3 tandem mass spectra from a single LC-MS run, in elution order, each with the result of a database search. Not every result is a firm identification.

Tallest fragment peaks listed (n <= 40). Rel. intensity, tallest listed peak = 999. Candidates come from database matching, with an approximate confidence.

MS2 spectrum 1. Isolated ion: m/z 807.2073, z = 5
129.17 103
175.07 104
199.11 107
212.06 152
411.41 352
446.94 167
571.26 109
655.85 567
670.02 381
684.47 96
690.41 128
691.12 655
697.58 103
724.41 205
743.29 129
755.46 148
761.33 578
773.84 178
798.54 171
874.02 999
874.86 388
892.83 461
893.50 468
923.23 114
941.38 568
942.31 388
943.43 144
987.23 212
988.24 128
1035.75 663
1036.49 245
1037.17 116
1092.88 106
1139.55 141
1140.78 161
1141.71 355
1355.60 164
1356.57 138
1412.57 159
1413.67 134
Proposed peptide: GAVIRQNSDPTSEGPGPSPNPPSWVRPDNEAPPKVPQR at M+1 (prob. 55%); else GAVIRQNSDPTSEGPGPSPN(+0.98)PPSWVRPDNEAPPKVPQR (prob. 20%); else GAVIRQNSDPTSEGPGPSPNPPSWVRPDN(+0.98)EAPPKVPQR (prob. 10%)
Peak identities, taking the likeliest candidate:
| m/z | ion |
|---|---|
| 175.07 | y1+ |
| 724.41 | y6+ |
| 411.41 | y7++ |
| 446.94 | y8++ |
| 987.23 | y17++ |
| 1035.75 | y18++ |
| 761.33 | y20+++ |
| 874.02 | y24+++ |
| 892.83 | y25+++ |
| 941.38 | b9+ |
| 1139.55 | b11+ |
| 1355.60 | b13+ |
| 1412.57 | b14+ |
| 755.46 | b15++ |
| 942.31 | b9+ 13C |
| 1356.57 | b13+ 13C |
| 1413.67 | b14+ 13C |

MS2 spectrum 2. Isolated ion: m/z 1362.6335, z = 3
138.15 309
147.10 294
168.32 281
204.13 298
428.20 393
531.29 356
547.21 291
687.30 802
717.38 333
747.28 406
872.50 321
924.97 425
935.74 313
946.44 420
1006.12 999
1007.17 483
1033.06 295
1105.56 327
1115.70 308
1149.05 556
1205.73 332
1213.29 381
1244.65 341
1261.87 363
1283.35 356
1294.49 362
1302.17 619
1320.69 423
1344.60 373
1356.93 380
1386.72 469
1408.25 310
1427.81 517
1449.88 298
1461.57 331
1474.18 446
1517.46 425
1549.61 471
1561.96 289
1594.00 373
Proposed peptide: YGSLNSLESTSSSGIGSYSTQMSGTDN(+0.98)PEQFEVLKQQK (prob. 70%); else YGSLNSLESTSSSGIGSYSTQMSGTDNPEQ(+0.98)FEVLKQQK (prob. 5%); else YGSLNSLESTSSSGIGSYSTQ(+0.98)MSGTDNPEQFEVLKQQK (prob. 5%)
The fragments leave the site open.
Peak identities, taking the likeliest candidate:
| m/z | ion |
|---|---|
| 147.10 | y1+ |
| 138.15 | y2++ |
| 531.29 | y4+ |
| 872.50 | y7+ |
| 1302.17 | y23++ |
| 1474.18 | y27++ |
| 1517.46 | y28++ |
| 204.13 | b2-NH3+ |
| 717.38 | b7-H2O+ |

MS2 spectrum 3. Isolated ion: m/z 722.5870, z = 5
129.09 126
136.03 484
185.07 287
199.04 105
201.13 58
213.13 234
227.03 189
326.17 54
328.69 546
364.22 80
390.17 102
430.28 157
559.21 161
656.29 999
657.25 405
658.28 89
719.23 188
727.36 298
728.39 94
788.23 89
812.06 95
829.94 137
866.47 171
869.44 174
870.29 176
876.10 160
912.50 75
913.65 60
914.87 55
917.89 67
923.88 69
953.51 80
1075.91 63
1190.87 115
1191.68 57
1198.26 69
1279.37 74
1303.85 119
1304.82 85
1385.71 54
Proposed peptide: IVISDFHLAKLEN(+0.98)GLIKEPCGTPEYLAPEVVGR (prob. 60%)
Peak identities:
| m/z | ion |
|---|---|
| 430.28 | y4+ |
| 559.21 | y5+ |
| 656.29 | y6+ |
| 328.69 | y6++ |
| 727.36 | y7+ |
| 364.22 | y7++ |
| 213.13 | b2+ |
| 326.17 | b3+ |
| 1190.87 | b22++ |
| 1303.85 | b24++ |
| 869.44 | b24+++ |
| 1385.71 | b25++ |
| 923.88 | b25+++ |
| 185.07 | a2+ |
| 719.23 | precursor-H2O^5 |
| 136.03 | imm(Y) |
| 657.25 | y6+ 13C |
| 728.39 | y7+ 13C |

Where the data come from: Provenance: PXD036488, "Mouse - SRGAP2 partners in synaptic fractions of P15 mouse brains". Sample origin: Mus musculus. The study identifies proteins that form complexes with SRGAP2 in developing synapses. Recorded for this sample: strain: Swiss; material: brain synaptic membrane fraction; time: postnatal day 15; extract: co-immunoprecipitation, on-bead tryptic digest. Protease used: trypsin. Mass spectrometer: Orbitrap Fusion. Fragmentation method: HCD. MS2 resolution: low (0.5 m/z tolerance).